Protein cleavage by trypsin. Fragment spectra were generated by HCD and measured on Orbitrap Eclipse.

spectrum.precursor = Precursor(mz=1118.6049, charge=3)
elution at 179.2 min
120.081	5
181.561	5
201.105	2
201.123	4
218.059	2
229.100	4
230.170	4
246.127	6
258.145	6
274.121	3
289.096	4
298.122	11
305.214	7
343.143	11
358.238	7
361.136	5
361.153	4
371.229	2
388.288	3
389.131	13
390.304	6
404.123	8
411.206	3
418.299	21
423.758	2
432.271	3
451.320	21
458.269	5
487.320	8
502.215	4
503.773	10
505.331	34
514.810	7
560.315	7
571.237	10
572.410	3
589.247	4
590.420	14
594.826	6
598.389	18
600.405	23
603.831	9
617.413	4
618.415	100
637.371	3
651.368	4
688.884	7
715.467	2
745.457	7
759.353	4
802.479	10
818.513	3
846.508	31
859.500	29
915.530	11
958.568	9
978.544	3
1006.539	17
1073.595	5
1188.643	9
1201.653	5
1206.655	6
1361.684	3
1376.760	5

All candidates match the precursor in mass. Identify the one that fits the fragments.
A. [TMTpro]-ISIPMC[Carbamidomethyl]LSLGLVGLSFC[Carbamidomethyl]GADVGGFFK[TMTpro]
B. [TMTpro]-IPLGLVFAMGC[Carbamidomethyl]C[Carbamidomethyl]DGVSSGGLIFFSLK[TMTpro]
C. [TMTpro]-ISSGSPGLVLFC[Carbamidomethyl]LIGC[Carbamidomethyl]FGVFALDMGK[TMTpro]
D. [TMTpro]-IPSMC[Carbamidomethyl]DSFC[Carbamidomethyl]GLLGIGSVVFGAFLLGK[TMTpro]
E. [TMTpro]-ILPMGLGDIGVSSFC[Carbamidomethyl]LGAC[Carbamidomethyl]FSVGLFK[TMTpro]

A, [TMTpro]-ISIPMC[Carbamidomethyl]LSLGLVGLSFC[Carbamidomethyl]GADVGGFFK[TMTpro]. b and y ions matched: 17 for A, 2 for B, 3 for C, 3 for D and 3 for E.

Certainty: confident, 99%
Identified fragments: b3 at 618.415; b2 at 505.331; b5 at 846.508; y5 at 859.500; b3-18 at 600.405; y1 at 451.320; b1 at 418.299; y2 at 598.389; b6 at 1006.539; a3 at 590.420; internal PMC[Carbamidomethyl] at 389.131; internal C[Carbamidomethyl]LS-18 at 343.143; y4 at 802.479; b8-18 at 1188.643; y6 at 958.568; internal C[Carbamidomethyl]GAD at 404.123; b2-18 at 487.320; y3 at 745.457; cleaved tag at 305.214; a1 at 390.304; internal C[Carbamidomethyl]L-28 at 246.127; b8 at 1206.655; internal SLG at 258.145; y7 at 1073.595; b10 at 1376.760; y9 at 1201.653; imm(F) at 120.081; internal PMC[Carbamidomethyl]LS at 589.247; internal C[Carbamidomethyl]GA at 289.096; internal IPMC[Carbamidomethyl] at 502.215; internal C[Carbamidomethyl]LS at 361.153; internal PM at 229.100; internal SI at 201.123; a6 at 978.544; y10 at 1361.684; internal C[Carbamidomethyl]L at 274.121; a5 at 818.513; b4 at 715.467; internal C[Carbamidomethyl]G at 218.059; internal PM-28 at 201.105; internal LSLG at 371.229